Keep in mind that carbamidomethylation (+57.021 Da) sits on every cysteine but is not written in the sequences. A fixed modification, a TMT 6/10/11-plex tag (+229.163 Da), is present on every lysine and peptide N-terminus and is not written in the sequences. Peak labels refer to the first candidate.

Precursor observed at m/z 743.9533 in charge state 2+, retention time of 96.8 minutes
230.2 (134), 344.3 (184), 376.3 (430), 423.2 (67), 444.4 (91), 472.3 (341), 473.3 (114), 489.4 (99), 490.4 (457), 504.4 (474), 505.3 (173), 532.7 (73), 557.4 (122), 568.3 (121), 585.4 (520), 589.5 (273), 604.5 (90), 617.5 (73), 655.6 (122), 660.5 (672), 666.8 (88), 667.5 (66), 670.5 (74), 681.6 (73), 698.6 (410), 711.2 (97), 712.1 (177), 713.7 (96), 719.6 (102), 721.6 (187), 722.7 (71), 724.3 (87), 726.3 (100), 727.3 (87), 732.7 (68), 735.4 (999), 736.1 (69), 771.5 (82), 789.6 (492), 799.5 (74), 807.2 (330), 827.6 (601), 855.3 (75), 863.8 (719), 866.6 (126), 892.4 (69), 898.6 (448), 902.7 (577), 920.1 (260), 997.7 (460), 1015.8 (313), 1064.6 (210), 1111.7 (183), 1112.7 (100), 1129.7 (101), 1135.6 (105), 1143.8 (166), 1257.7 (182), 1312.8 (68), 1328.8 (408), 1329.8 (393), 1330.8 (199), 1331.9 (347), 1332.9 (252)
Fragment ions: {"y(1)+ +K": 376.3, "y(2)+ +N": 490.4, "y(3)+ +V": 589.5, "y(4)+ +A": 660.5, "y(5)+ +E": 789.6, "y(6)+ +L": 902.7, "y(7)+ +L": 1015.8, "y(8)+ +Q": 1143.8, "b(1)+ +N": 344.3, "b(2)+ +Q": 472.3, "b(3)+ +L": 585.4, "b(4)+ +L": 698.6, "b(5)+ +E": 827.6, "b(6)+ +A": 898.6, "b(7)+ +V": 997.7, "b(8)+ +N": 1111.7, "y(5)-H2O+": 771.5, "b(3)-NH3+": 568.3, "b(4)-NH3+": 681.6, "a(2)+": 444.4, "a(3)+": 557.4, "a(4)+": 670.5, "a(5)+": 799.5, "parent-H2O++": 735.4, "b(8)+ M+1": 1112.7}
Possible identities:
1. NQLLEAVNK 99%
Modifications: only the fixed ones
Chemical formula: C60[13C]8H117N15[15N]2O19
Calculated monoisotopic mass: 1485.8921 Da
Precursor error: -0.0 ppm
Share of listed intensity explained: 56%
Cleavages seen: 8 of 8
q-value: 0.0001
From protein: Small kinetochore-associated protein (KNSTRN, Q9Y448)
Observed mass: 1485.892 Da
Order taken from the database: none

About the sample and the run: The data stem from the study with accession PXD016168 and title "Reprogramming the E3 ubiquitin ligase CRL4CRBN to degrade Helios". The biological source of the sample is Homo sapiens. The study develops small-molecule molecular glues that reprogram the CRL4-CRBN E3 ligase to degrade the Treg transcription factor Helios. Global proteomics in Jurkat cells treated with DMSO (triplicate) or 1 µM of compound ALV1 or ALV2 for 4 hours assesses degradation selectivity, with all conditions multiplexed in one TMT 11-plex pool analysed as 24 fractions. Experimental condition: run type: fraction series; strain: Jurkat; material: cells; health: T-cell acute lymphoblastic leukemia cell line; time: 4 hours; tmt channels: vehicle (DMSO) x3, ALV1 1 µM, ALV2 1 µM; fraction: 21. The peptides come from proteins digested with trypsin. The instrument in this experiment was Orbitrap Fusion Lumos; ions were fragmented by CID. Fragment tolerance: 0.5 m/z.